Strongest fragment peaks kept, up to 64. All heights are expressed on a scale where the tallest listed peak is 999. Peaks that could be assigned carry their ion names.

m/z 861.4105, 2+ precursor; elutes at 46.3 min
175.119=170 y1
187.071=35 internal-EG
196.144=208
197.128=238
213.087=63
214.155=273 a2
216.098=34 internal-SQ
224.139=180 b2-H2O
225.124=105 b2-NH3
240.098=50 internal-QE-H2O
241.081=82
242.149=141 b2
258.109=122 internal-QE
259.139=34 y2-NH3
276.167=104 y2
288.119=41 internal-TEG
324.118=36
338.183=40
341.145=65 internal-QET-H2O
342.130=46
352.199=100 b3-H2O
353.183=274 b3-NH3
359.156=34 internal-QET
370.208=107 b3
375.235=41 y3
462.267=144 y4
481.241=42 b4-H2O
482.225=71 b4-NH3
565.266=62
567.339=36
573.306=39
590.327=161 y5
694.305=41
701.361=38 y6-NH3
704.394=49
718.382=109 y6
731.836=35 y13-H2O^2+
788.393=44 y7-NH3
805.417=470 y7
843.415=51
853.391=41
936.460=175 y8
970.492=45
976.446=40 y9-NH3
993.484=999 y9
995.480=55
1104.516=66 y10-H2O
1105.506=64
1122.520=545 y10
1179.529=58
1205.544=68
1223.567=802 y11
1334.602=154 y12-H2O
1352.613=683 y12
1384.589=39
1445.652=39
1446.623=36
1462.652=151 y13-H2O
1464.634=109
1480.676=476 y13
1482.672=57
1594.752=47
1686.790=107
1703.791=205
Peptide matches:
- QLQETEGMSQQSVTR (secure)
PTMs: none
Formula: C68H116N22O28S
Calculated mass: 1720.8050 Da
Mass error: +0.8 ppm
Matched intensity: 78%
Bonds covered: 13 of 14
Protein match: Paramyosin (g.30974, A0A1B6H3A7)
Protein positions: 249-263

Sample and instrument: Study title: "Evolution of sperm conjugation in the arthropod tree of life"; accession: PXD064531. Sample details: organism: Cuerna striata; material: spermatostyles (pooled from several males); extract: SDS-PAGE gel slice, in-gel tryptic digest; fraction: gel slice 2. Cleavage enzyme: trypsin. Note that the instrument was Orbitrap Fusion Lumos.